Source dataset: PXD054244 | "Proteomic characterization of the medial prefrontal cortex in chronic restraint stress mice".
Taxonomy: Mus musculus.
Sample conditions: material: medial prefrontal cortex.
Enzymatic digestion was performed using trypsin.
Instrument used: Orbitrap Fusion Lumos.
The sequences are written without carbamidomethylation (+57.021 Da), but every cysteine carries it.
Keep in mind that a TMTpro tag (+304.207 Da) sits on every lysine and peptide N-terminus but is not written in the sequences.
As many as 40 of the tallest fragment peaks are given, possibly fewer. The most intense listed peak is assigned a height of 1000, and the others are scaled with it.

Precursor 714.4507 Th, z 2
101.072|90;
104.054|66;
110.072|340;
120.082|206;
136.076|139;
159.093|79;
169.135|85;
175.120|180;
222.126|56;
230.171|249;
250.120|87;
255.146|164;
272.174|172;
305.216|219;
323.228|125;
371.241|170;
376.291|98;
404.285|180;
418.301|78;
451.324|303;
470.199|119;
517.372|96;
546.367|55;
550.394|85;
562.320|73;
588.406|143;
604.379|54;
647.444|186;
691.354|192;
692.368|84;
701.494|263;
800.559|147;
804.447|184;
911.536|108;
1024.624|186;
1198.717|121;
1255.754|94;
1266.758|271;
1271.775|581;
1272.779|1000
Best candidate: VLALVQEVPR 0.99
Molecular formula: C59[13C]7H115N15[15N]2O17
Theoretical neutral mass: 1426.8832 Da
Share of listed intensity explained: 31%
Protein: Phosphoinositide 3-kinase regulatory subunit 4 (Pik3r4, Q8VD65)
Location: 444-453
Species: Mus musculus
Precursor neutral mass: 1426.887 Da
Residues whose order the peaks leave open: Q6-E7
Identified fragments: Q immonium = 101.072 | y1 = 175.120 | y2-NH3 = 255.146 | y2 = 272.174 | cleaved tag = 305.216 | y3 = 371.241 | a1 = 376.291 | b1 = 404.285 | b2 = 517.372 | b3 = 588.406 | b4 = 701.494 | b5 = 800.559 | y8 = 911.536 | y9 = 1024.624